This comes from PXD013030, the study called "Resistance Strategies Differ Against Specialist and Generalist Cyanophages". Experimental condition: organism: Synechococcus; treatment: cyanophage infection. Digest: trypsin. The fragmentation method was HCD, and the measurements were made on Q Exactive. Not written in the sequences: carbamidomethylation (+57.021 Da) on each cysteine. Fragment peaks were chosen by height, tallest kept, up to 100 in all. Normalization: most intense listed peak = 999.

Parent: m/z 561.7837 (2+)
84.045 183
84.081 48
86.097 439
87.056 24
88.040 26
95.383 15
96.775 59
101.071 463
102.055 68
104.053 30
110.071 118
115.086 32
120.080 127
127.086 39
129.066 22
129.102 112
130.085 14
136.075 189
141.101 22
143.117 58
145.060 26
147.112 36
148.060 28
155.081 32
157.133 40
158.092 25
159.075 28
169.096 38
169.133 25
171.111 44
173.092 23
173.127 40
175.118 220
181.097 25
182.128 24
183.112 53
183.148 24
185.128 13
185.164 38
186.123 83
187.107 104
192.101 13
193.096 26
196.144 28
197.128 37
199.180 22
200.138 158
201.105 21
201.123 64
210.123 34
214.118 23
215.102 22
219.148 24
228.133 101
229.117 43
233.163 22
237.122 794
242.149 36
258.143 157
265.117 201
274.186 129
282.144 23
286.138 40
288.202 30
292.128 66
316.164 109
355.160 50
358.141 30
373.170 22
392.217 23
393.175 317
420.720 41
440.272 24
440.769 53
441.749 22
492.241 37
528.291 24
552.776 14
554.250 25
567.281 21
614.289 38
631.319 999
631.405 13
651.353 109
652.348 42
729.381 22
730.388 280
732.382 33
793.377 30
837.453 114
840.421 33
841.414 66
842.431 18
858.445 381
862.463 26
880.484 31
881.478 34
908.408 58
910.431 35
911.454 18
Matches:
1) TYQVPMEVR | secure, 98%
Chemical formula: C49H79N13O15S
Calculated mass: 1121.5539 Da
Precursor mass error: -1.0 ppm
Bonds covered: 5 of 8
Observed mass: 1121.553 Da
Termini: one end was not made by the enzyme
Residues whose order the peaks leave open: T1-Y2, P5-E7
Fragment annotation: 631.319: y5, 237.122: a2, 101.071: immonium Q, 858.445: y7, 393.175: b3, 730.388: y6, 175.118: y1, 265.117: b2, 136.075: immonium Y, 84.045: immonium E-H2O, 200.138: QV-CO internal, 274.186: y2, 316.164: y5++, 228.133: QV internal, 102.055: immonium E, 292.128: YQ internal, 841.414: y7-NH3, 201.123: EV-CO internal, 229.117: EV internal, 420.720: y7-H2O++, 614.289: y5-NH3, 492.241: b4, 197.128: VP internal, 358.141: PME internal, 104.053: immonium M, 158.092: y1-NH3, 169.133: VP-CO internal, 552.776: prec-H2O++